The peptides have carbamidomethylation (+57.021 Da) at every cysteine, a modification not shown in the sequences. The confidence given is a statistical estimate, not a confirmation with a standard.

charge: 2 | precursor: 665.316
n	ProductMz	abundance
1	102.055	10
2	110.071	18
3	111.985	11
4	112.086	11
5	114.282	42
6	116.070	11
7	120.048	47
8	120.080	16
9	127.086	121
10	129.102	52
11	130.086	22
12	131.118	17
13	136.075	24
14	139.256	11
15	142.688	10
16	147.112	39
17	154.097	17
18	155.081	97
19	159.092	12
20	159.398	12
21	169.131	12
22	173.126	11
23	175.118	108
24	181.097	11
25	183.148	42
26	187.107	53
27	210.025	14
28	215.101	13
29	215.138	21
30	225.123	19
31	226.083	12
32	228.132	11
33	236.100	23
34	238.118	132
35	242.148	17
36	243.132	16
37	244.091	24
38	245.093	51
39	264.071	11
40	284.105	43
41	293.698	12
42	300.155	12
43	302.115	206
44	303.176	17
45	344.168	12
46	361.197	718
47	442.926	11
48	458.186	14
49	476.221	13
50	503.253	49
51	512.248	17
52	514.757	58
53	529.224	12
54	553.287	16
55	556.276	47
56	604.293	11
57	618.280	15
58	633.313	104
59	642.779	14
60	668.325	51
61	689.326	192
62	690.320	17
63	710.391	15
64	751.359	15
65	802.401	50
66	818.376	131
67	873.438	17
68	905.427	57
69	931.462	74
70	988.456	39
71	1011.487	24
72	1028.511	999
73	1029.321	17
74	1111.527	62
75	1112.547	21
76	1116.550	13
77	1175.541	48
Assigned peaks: y(1) +R = 175.118, y(2) +W = 361.197, y(3) +D = 476.221, y(5) +NV = 689.326, y(6) +E = 818.376, y(7) +I = 931.462, y(8) +P = 1028.511, y(8)^2 = 514.757, y(9) +M[+15.9949] = 1175.541, b(2) +GP = 155.081, b(3) +M[+15.9949] = 302.115, b(5) +PI = 512.248, y(2)-17 = 344.168, y(8)-17 = 1011.487, b(3)-64 = 238.118, b(3)-18 = 284.105, b(9)-64 = 905.427, a(2) = 127.086, precursor-64^2 = 633.313, VD-28 internal = 187.107, VD internal = 215.101, IE-28 internal = 215.138, IE-18 internal = 225.123, EN-18 internal = 226.083, IE internal = 243.132, EN internal = 244.091, PM[+15.9949] internal = 245.093, ENVD internal = 458.186, PIENVD internal = 668.325, imm. E = 102.055, imm. R-17 = 112.086, imm. W = 159.092
Best match: GPM[+15.9949]PIENVDWR
Probability: 0.99
Calculated mass: 1328.6183 Da | Share of listed intensity explained: 78% | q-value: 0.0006 | Protein's organism: Dictyostelium discoideum | Neutral mass: 1328.617 Da | Order not fixed by the main ion series: G1-P2, N7-V8

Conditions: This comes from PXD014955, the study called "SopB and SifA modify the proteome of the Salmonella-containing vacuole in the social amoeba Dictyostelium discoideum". Species in the dataset: Dictyostelium discoideum and Salmonella enterica subsp. enterica serovar Typhimurium str. 14028S. The sample: fraction: gel slice 2. Digested with trypsin. Setup: Q Exactive, HCD.